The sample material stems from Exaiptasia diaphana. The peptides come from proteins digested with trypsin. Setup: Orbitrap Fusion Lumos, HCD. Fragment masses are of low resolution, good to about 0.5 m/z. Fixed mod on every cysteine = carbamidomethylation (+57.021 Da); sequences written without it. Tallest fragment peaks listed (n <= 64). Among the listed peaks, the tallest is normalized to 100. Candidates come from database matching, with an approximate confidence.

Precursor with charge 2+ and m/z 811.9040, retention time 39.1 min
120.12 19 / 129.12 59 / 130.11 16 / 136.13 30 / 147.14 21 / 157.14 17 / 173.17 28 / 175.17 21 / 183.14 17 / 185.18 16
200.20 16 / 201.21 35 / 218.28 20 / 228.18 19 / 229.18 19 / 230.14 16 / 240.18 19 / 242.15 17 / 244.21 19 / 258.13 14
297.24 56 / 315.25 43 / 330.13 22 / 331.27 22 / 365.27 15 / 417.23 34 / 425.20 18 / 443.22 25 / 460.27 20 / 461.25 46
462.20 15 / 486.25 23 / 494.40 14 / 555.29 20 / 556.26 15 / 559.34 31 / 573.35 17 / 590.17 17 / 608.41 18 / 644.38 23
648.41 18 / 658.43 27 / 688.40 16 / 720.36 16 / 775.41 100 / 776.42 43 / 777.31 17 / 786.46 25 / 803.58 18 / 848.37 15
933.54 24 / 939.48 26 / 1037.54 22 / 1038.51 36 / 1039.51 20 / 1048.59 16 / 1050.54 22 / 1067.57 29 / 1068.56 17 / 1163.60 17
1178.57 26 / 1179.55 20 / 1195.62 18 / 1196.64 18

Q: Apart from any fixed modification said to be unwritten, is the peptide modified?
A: No modification to report.

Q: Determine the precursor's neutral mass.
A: Evaluating 2 × (m/z − 1.00728) gives 1621.793 Da.

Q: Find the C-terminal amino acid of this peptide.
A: Lysine, symbol K.

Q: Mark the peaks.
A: y1 = 147.14 | y2 = 218.28 | y4 = 494.40 | y5 = 608.41 | y8 = 939.48 | y9 = 1067.57 | y10 = 1195.62 | b3 = 228.18 | b4 = 315.25 | y1-H2O = 129.12 | y2-NH3 = 201.21 | y9-NH3 = 1050.54 | y10-NH3 = 1178.57 | b4-H2O = 297.24 | a3 or y2-H2O = 200.20 | imm(Y) = 136.13 | y9 isotope = 1068.56 | y10-NH3 isotope = 1179.55

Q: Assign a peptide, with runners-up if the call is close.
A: GGISIQQESDNYIAK
Chance of being right: 99%

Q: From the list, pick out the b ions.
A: b3 and b4.

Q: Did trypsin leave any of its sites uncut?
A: None were missed.

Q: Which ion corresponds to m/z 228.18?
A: You are looking at b3 at m/z 228.18, which corresponds to the first 3 residues (GGI), charge 1+.